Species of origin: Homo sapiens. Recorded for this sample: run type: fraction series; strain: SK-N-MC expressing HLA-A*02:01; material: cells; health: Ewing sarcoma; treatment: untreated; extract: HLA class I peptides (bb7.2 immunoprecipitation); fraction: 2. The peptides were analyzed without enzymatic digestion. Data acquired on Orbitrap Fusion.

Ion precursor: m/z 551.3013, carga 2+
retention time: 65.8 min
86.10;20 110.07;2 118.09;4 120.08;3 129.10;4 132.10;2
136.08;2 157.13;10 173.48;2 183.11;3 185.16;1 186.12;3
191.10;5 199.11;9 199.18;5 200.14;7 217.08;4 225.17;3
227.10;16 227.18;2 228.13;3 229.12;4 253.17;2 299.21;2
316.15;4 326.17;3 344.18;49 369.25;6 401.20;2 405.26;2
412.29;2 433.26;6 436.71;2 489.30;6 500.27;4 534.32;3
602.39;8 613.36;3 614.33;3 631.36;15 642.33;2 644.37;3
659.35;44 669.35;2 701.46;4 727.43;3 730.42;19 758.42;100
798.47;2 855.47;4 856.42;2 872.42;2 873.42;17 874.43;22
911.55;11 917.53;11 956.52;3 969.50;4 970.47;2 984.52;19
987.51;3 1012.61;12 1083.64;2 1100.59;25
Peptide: RLYPEVPEV, 0.99
Mods: none | Calculated monoisotopic mass: 1100.5866 Da | Cleavages seen: 5 of 8
Ions assigned:
758.42,b6
344.18,y3
659.35,b5
86.10,immonium L/I
730.42,a6
984.52,b8
227.10,internal PE
631.36,a5
199.11,internal PE-CO
433.26,b3
229.12,y2-H2O
855.47,b7
118.09,y1
326.17,y3-H2O
956.52,a8
642.33,b5-NH3
136.08,immonium Y
253.17,b2-NH3
405.26,a3
669.35,y6
Probably co-isolated: AISEVIGKITA, charge 2, m/z 551.33; its peaks: y2 191.10, b4 401.20, y5 489.30, b5 500.27, y6 602.39, b6 613.36, y7 701.46, b8 798.47, b9 911.55, y9 917.53, b10 1012.61